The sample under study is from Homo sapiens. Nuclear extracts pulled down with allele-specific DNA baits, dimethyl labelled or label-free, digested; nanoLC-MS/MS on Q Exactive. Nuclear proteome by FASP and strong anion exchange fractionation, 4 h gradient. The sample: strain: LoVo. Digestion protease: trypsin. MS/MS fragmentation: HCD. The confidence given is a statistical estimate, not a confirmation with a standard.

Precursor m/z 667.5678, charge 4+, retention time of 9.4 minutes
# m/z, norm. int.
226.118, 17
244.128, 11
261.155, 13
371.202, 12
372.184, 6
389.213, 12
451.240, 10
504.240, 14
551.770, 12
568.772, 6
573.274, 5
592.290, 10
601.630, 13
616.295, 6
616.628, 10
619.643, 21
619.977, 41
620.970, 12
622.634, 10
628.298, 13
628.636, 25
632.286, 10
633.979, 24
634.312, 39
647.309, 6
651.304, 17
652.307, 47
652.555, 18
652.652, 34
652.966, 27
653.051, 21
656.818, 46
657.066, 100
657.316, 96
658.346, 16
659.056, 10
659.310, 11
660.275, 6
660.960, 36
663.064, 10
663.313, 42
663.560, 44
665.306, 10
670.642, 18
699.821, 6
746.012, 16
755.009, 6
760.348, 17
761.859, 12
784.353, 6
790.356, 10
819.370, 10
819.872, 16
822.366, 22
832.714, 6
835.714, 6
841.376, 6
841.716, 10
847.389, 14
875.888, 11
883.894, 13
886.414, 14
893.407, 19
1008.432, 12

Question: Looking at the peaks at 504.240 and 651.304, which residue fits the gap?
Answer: Delta = 147.064; match: phenylalanine (F) (residue mass 147.068).

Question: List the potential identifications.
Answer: [Carbamyl]-KKDKDDKEDEKEKDAGNFDQNK
Match confidence: very high, 99%

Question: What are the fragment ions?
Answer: {"663.560": "precursor-NH3++++ isotope", "663.313": "precursor-NH3++++", "822.366": "y7+", "893.407": "y8+", "670.642": "y17+++", "760.348": "b19+++", "651.304": "y5+", "658.346": "b5+", "819.872": "y14++ isotope", "504.240": "y4+", "883.894": "y15++", "261.155": "y2+", "389.213": "y3+", "371.202": "y3-H2O+", "761.859": "y13++", "1008.432": "y9+", "244.128": "y2-NH3+", "592.290": "b14+++", "632.286": "y16+++", "819.370": "y14++", "663.064": "precursor-H2O++++", "451.240": "b7++", "832.714": "y21+++", "372.184": "y3-NH3+", "568.772": "y10++", "573.274": "b9++"}